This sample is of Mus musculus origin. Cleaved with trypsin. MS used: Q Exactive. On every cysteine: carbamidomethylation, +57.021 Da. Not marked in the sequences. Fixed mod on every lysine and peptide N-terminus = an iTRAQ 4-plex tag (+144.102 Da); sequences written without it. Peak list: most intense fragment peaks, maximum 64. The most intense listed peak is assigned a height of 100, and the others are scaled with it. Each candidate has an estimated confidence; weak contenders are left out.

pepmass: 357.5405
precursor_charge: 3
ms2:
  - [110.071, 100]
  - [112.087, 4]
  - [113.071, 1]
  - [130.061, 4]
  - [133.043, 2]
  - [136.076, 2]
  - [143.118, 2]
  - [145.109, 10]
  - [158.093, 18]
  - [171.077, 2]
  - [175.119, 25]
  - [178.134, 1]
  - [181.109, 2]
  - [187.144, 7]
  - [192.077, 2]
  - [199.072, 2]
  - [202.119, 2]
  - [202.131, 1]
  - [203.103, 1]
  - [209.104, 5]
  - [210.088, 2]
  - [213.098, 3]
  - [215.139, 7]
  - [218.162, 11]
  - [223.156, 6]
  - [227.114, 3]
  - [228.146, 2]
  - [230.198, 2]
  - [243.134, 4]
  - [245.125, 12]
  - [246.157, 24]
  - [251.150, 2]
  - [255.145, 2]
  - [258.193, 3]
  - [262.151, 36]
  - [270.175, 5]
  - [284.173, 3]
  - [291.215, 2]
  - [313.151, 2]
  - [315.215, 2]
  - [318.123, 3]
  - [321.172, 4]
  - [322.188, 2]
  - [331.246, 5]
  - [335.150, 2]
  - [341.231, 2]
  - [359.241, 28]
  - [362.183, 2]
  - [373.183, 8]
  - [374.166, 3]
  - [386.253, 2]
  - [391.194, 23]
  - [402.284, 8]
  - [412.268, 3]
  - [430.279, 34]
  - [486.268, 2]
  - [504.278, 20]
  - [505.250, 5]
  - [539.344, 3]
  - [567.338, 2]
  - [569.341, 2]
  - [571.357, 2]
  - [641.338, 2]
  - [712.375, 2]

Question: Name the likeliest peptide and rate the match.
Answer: TLAHIESR 99%

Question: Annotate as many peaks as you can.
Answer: 110.071 is imm(H), 112.087 is imm(R-NH3), 145.109 is whole tag, 158.093 is y1-NH3, 175.119 is y1, 181.109 is int AH-CO, 209.104 is int AH, 215.139 is int IE-CO, 218.162 is a1, 223.156 is int HI-CO, 243.134 is int IE, 245.125 is y2-NH3, 246.157 is b1, 251.150 is int HI, 262.151 is y2, 284.173 is b4++, 321.172 is y5++, 322.188 is int LAH, 331.246 is a2, 341.231 is b2-H2O, 359.241 is b2, 373.183 is y3-H2O, 374.166 is y3-NH3, 391.194 is y3, 402.284 is a3, 412.268 is b3-H2O, 430.279 is b3, 486.268 is y4-H2O, 504.278 is y4, 539.344 is a4, 567.338 is b4, 641.338 is y5, 712.375 is y6